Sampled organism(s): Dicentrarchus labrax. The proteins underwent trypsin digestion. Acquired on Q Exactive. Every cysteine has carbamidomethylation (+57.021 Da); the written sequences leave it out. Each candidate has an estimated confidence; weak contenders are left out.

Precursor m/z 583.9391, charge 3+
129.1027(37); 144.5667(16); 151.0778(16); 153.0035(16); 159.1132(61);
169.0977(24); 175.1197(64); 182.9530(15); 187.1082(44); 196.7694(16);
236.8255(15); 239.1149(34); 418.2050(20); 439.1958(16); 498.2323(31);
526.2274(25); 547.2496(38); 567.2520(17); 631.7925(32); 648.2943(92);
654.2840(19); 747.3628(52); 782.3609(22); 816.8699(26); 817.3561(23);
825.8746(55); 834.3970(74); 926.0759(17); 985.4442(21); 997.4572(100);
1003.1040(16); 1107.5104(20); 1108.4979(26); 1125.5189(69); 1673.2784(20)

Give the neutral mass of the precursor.
Computed: 1748.795 Da. Method: (m/z − 1.00728) × 3.

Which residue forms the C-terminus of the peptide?
The residue is arginine (R).

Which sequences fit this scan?
VSAETHQYSVTEQDR
ID confidence: firm, 99%

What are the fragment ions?
a(2) (159.1132) | b(2)-H2O (169.0977) | y(1) (175.1197) | b(2) (187.1082) | int. TH (239.1149) | y(3) (418.2050) | int. AETH (439.1958) | y(4) (547.2496) | y(10)^2 (631.7925) | y(5) (648.2943) | y(6) (747.3628) | y(13)^2 (782.3609) | y(14)-H2O^2 (816.8699) | y(14)^2 (825.8746) | y(7) (834.3970) | b(9)-H2O (985.4442) | y(8) (997.4572) | y(9)-H2O (1107.5104) | y(9)-NH3 (1108.4979) | y(9) (1125.5189)

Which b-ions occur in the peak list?
b2.

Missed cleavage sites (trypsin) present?
Missed sites: 0.

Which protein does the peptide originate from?
Endoplasmic reticulum-Golgi intermediate compartment protein (LOC127352906, A0A8C4F303), residues 298 to 312.